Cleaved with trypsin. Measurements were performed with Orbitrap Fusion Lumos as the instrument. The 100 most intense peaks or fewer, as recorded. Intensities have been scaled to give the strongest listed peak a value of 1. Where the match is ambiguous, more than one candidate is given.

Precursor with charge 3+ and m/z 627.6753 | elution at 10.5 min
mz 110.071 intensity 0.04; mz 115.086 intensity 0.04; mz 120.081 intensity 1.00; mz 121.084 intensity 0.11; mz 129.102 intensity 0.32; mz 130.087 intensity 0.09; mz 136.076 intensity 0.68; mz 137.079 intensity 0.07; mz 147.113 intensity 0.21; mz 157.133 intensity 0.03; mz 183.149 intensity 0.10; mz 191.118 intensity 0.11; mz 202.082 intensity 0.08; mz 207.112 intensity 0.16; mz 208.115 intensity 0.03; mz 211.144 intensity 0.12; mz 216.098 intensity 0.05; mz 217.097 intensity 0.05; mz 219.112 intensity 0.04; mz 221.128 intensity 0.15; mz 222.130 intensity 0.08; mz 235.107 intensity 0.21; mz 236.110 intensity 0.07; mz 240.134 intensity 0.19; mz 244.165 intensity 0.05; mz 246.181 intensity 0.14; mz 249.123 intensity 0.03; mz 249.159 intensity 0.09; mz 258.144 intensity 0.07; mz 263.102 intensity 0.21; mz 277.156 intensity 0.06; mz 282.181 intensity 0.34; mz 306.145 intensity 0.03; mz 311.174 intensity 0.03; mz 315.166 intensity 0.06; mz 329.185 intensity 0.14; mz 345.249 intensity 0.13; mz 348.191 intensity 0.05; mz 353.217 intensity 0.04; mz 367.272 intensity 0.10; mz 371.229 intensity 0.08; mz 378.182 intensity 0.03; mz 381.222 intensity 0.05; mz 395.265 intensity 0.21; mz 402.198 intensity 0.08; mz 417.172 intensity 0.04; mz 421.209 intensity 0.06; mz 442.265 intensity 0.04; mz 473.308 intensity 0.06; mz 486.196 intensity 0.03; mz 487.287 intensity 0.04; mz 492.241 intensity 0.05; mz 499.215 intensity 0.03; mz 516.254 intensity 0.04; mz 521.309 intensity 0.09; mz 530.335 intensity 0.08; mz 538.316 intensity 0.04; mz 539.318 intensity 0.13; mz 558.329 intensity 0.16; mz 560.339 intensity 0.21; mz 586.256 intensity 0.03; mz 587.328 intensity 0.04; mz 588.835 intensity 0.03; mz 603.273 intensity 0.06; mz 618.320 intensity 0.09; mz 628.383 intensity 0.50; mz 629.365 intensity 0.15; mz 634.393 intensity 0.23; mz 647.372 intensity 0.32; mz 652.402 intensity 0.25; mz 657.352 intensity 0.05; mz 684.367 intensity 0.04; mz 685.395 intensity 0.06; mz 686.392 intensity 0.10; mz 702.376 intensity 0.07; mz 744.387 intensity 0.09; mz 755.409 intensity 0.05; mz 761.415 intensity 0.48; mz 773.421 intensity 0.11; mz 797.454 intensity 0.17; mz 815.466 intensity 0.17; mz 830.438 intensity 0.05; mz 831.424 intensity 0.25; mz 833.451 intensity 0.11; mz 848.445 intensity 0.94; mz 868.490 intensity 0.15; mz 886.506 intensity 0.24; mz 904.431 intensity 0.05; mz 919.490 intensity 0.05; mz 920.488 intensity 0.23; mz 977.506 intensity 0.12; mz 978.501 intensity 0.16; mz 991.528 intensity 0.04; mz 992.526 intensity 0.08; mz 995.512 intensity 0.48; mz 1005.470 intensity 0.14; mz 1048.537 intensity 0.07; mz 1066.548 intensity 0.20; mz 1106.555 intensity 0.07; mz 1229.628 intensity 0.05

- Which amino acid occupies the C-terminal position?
  The residue is lysine (K).

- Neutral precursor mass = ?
  By the relation M = (m/z − 1.00728) × 3, M is 1880.004 Da.

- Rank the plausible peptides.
  EKPLALYAFSNSSQVVK (98%)

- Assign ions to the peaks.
  120.081 immonium F | 848.445 y8 | 136.076 immonium Y | 995.512 y9 | 761.415 y7 | 282.181 internal PLA | 129.102 y1-18 | 647.372 y6 | 831.424 y8-17 | 652.402 b6 | 886.506 b8 | 634.393 b6-18 | 395.265 internal PLAL | 147.113 y1 | 235.107 internal YA | 560.339 y5 | 1066.548 y10 | 240.134 b2-18 | 797.454 b7-18 | 815.466 b7 | 558.329 internal PLALY | 207.112 internal YA-28 | 868.490 b8-18 | 629.365 y6-18 | 246.181 y2 | 539.318 b5 | 345.249 y3 | 211.144 internal PL | 977.506 y9-18 | 121.084 immonium F isotope | 191.118 internal AF-28 | 183.149 internal PL-28 | 744.387 y7-17 | 249.159 internal LY-28 | 130.087 y1-17 | 521.309 b5-18 | 402.198 internal SSQV | 202.082 internal SN | 258.144 b2 | 236.110 internal YA isotope | 137.079 immonium Y isotope | 1048.537 y10-18 | 277.156 internal LY | 473.308 y4 | 315.166 internal SQV | 216.098 internal SQ | 348.191 internal ALY | 830.438 y8-18 | 417.172 internal NSSQ | 219.112 internal AF | 306.145 internal AFS | 208.115 internal YA-28 isotope